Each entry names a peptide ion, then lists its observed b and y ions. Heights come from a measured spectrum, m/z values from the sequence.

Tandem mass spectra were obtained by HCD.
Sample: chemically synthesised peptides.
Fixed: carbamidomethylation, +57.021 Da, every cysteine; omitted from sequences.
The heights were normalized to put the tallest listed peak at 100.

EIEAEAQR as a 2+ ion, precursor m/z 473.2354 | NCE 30
175.119=67.5 (y1)
243.134=18.0 (b2)
303.178=24.2 (y2)
374.215=51.2 (y3)
503.257=43.3 (y4)
574.294=97.2 (y5)
703.337=100.0 (y6)

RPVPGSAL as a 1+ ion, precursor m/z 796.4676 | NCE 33
254.161=8.4 (b2)
353.230=22.2 (b3)
444.245=100.0 (y5)
507.304=4.1 (b5)
543.314=6.9 (y6)
594.336=9.3 (b6)
640.366=9.3 (y7)
665.373=24.8 (b7)

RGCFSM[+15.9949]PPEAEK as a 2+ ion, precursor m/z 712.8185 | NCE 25
147.113=30.6 (y1)
276.155=21.3 (y2)
347.193=30.4 (y3)
374.160=2.8 (b3)
378.152=2.1 (b6 2+)
521.229=3.5 (b4)
526.242=2.8 (y9 2+)
539.726=11.5 (b9 2+)
573.288=5.2 (y5)
575.244=14.0 (b10 2+)
608.261=12.6 (b5)
639.766=4.2 (b11 2+)
670.341=66.9 (y6)
755.296=100.0 (b6)
817.376=4.1 (y7)
852.349=6.2 (b7)
1078.444=38.3 (b9)
1149.482=21.2 (b10)
1268.529=3.3 (y11)
1278.524=46.3 (b11)

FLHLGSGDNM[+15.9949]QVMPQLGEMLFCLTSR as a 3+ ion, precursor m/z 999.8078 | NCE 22
262.151=7.4 (y2)
363.199=5.3 (y3)
476.283=5.9 (y4)
608.774=6.9 (b11 2+)
636.313=14.6 (y5)
658.309=46.8 (b12 2+)
723.829=34.9 (b13 2+)
776.387=100.0 (y13 2+)
783.382=21.2 (y6)
836.385=19.3 (b15 2+)
841.907=20.9 (y14 2+)
892.927=34.0 (b16 2+)
896.466=14.4 (y7)
985.959=8.9 (b18 2+)
1027.506=12.3 (y8)
1051.479=9.8 (b19 2+)
1108.021=11.7 (b20 2+)
1156.549=7.5 (y9)
1181.555=8.3 (b21 2+)
1213.570=35.8 (y10)
1315.610=13.2 (b12)
1326.654=11.2 (y11)
1369.132=6.9 (y24 2+)
1446.650=39.8 (b13)
1551.766=38.5 (y13)
1682.806=6.7 (y14)

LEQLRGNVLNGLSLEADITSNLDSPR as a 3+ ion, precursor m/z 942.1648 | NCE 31
175.119=31.4 (y1)
243.134=18.0 (b2)
272.172=30.1 (y2)
359.204=53.7 (y3)
474.231=19.6 (y4)
569.322=11.4 (b10 2+)
587.315=12.0 (y5)
597.833=31.2 (b11 2+)
640.378=11.7 (b5)
697.891=20.6 (b13 2+)
701.358=11.4 (y6)
788.390=44.7 (y7)
889.437=100.0 (y8)
910.510=17.4 (b8)
1002.521=33.1 (y9)
1023.595=23.8 (b9)
1117.548=52.2 (y10)
1137.637=20.8 (b10)
1188.585=53.5 (y11)
1194.659=23.2 (b11)
1307.743=41.1 (b12)
1317.628=30.1 (y12)
1517.744=13.2 (y14)

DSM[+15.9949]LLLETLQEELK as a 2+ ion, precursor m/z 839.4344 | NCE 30
147.113=11.1 (y1)
203.066=3.5 (b2)
260.197=8.5 (y2)
350.102=90.2 (b3)
389.239=4.7 (y3)
463.186=60.8 (b4)
518.282=15.6 (y4)
576.270=41.5 (b5)
646.341=19.5 (y5)
689.354=8.1 (b6)
759.425=16.1 (y6)
860.472=37.7 (y7)
989.515=86.1 (y8)
1102.599=100.0 (y9)
1215.683=46.6 (y10)
1328.767=15.1 (y11)

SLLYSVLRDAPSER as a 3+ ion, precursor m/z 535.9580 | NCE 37
175.119=24.1 (y1)
201.123=38.8 (b2)
244.627=0.7 (y4 2+)
304.162=1.3 (y2)
314.207=4.6 (b3)
391.194=1.4 (y3)
415.709=1.6 (y7 2+)
472.251=3.6 (y8 2+)
477.271=0.2 (b4)
488.246=9.1 (y4)
521.786=5.4 (y9 2+)
559.283=28.1 (y5)
565.302=41.9 (y10 2+)
646.833=82.8 (y11 2+)
674.310=7.5 (y6)
703.375=100.0 (y12 2+)
716.378=0.2 (b13 2+)
759.917=1.9 (y13 2+)

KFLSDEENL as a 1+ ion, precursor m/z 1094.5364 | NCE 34
132.102=4.7 (y1)
246.145=7.7 (y2)
276.171=11.3 (b2)
375.187=3.8 (y3)
389.255=35.3 (b3)
476.287=20.3 (b4)
591.314=48.0 (b5)
720.356=100.0 (b6)
819.373=5.8 (y7)
849.399=62.5 (b7)
963.442=29.4 (b8)
966.441=3.0 (y8)

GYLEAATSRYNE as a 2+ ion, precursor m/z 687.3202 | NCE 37
148.060=7.4 (y1)
221.092=100.0 (b2)
262.103=8.8 (y2)
334.176=31.9 (b3)
425.167=4.6 (y3)
463.219=5.0 (b4)
534.256=3.1 (b5)
581.268=9.8 (y4)
605.293=2.3 (b6)
613.794=0.4 (b11 2+)
668.300=24.6 (y5)
769.348=46.4 (y6)
840.385=64.5 (y7)
911.422=87.5 (y8)
949.474=5.0 (b9)
1040.464=53.3 (y9)
1112.537=0.5 (b10)
1153.548=12.0 (y10)
1226.580=0.6 (b11)

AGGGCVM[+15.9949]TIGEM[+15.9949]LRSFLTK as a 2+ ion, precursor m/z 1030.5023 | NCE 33
147.113=31.3 (y1)
243.109=8.2 (b4)
248.160=56.4 (y2)
361.245=15.8 (y3)
403.139=35.6 (b5)
502.208=13.3 (b6)
595.345=9.3 (y5)
751.446=8.6 (y6)
863.375=12.0 (b9)
1011.566=10.5 (y8)
1140.608=11.6 (y9)
1197.630=100.0 (y10)
1310.714=31.1 (y11)
1411.761=32.2 (y12)